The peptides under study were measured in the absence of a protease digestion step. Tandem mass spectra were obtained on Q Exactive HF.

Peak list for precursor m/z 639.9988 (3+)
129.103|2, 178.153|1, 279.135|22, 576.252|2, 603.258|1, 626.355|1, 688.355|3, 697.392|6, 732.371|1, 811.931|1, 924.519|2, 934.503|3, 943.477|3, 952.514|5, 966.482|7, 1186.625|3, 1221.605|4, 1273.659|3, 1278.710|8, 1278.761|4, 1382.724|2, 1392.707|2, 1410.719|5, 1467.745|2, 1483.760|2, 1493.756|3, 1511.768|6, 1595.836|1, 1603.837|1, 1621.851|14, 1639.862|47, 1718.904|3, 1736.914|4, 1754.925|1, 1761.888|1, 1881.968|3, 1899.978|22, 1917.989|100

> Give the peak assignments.
279.135 y2 +PY | 732.371 y6 | 966.482 y8 +PH | 1221.605 y11 +PGT | 1761.888 y16 | 626.355 b5 | 697.392 b6 +A | 952.514 b9 +PGT | 1186.625 b11 +PH | 1273.659 b12 +S | 1410.719 b13 +H | 1511.768 b14 +T | 1639.862 b15 +K | 1736.914 b16 +P | 934.503 b9-H2O | 1392.707 b13-H2O | 1493.756 b14-H2O | 1621.851 b15-H2O | 1718.904 b16-H2O | 924.519 a9 | 1382.724 a13 | 1917.989 p | 688.355 internal PHSHTK

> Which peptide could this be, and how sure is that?
RHFGKAPGTPHSHTKPY
ID confidence: 0.99

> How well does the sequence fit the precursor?
The computed m/z is 639.9992; the error is therefore -0.6 ppm.

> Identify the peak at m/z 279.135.
That's y2 at m/z 279.135, in other words the last 2 residues (PY), charge 1+.

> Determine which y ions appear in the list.
y2, y6, y8, y11 and y16.